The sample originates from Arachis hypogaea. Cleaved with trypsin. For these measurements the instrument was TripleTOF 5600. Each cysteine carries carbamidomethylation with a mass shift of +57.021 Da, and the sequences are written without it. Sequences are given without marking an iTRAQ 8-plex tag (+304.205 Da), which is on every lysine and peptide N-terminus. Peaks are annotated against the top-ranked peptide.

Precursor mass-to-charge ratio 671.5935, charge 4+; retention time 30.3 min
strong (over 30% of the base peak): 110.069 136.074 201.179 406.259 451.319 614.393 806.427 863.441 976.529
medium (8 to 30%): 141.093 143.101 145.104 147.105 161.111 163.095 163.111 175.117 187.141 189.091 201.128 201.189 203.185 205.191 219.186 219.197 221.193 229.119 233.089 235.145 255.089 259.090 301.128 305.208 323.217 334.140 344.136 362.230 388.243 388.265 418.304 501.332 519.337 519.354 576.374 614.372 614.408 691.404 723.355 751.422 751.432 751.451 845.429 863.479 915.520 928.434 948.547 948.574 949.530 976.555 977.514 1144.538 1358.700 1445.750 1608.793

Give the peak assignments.
y(1)	451.32
y(2)	614.37
y(3)	751.43
y(6)	1144.54
y(8)	1358.70
y(9)	1445.75
y(9)²⁺	723.36
y(10)	1608.79
b(1)	406.26
b(2)	519.34
b(3)	576.37
b(4)	691.40
b(5)	806.43
b(6)	863.44
b(7)	976.53
b(2)-H2O	501.33
b(6)-H2O	845.43
int. ID	229.12
int. YH	301.13
immonium H	110.07
immonium Y	136.07

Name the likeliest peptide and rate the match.
1) TLGDDGLVYSTIDDYHYK (0.99)

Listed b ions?
b1, b2, b3, b4, b5, b6 and b7.

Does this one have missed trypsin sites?
No, none.